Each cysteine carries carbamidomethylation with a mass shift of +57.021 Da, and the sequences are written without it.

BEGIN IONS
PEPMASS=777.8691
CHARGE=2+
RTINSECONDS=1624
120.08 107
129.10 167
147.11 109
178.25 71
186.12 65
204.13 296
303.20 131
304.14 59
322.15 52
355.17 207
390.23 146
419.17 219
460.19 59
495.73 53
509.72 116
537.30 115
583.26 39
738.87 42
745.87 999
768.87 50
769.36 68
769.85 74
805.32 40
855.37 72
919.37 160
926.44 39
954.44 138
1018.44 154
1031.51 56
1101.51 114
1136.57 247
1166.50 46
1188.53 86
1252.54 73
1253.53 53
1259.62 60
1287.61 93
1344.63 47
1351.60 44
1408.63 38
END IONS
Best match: RM[Oxidation]N[Deamidated]GGAGSGGGVFSVGK
Assignment confidence: 0.99
Molecular formula: C63H103N21O23S
Explained intensity: 89%
Bonds covered: 9 of 16
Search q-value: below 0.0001
Species: Prevotella intermedia
Annotated peaks:
| m/z | ion |
|---|---|
| 120.08 | imm(F) |
| 129.10 | y1-18 |
| 147.11 | y1 |
| 186.12 | y2-18 |
| 204.13 | y2 |
| 303.20 | y3 |
| 304.14 | b2 |
| 355.17 | b3-64 |
| 390.23 | y4 |
| 419.17 | b3 |
| 460.19 | b11^2 |
| 509.72 | b12^2 |
| 537.30 | y5 |
| 583.26 | b13^2 |
| 745.87 | p-64^2 |
| 768.87 | p-18^2 |
| 769.36 | p-18^2 iso1 |
| 805.32 | b9 |
| 855.37 | b11-64 |
| 919.37 | b11 |
| 954.44 | b12-64 |
| 1018.44 | b12 |
| 1101.51 | b13-64 |
| 1136.57 | y14 |
| 1188.53 | b14-64 |
| 1252.54 | b14 |
| 1287.61 | b15-64 |
| 1344.63 | b16-64 |
| 1351.60 | b15 |
| 1408.63 | b16 |

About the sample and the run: The sample analysed here came from Prevotella intermedia ATCC 25611 = DSM 20706. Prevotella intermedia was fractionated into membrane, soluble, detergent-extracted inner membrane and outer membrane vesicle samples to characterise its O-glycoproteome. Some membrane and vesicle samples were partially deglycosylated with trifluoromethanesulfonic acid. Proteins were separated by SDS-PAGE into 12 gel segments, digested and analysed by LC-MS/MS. Experimental condition: strain: ATCC 25611. The enzyme used for digestion was trypsin. Spectra were acquired on Orbitrap Fusion Lumos.